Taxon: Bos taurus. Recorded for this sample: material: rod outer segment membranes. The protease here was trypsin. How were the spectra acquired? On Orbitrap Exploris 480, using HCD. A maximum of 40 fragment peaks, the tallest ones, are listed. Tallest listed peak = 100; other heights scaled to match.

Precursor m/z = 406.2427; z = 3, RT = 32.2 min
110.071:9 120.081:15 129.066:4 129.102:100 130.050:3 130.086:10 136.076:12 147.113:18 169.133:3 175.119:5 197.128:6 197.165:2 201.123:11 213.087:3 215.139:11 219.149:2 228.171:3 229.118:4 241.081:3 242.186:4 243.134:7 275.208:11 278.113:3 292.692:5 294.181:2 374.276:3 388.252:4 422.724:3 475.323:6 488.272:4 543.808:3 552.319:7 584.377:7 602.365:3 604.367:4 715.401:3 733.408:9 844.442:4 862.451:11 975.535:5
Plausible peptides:
1) IKLEEETVKK (99%)
Modified residues: none | Precursor mass error: -1.0 ppm | Matched intensity: 62% | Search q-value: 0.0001 | Protein match: RAB32, member RAS onco family (RAB32, E1BA60) | Precursor neutral mass: 1215.706 Da | Order not fixed by the main ion series: none
Peaks accounted for: 147.113 is y1, 275.208 is y2, 374.276 is y3, 475.323 is y4, 604.367 is y5, 733.408 is y6, 862.451 is y7, 975.535 is y8, 488.272 is y8++, 552.319 is y9++, 242.186 is b2, 129.102 is y1-H2O, 130.086 is y1-NH3, 715.401 is y6-H2O, 844.442 is y7-H2O, 422.724 is y7-H2O++, 543.808 is y9-NH3++, 169.133 is b3-H2O++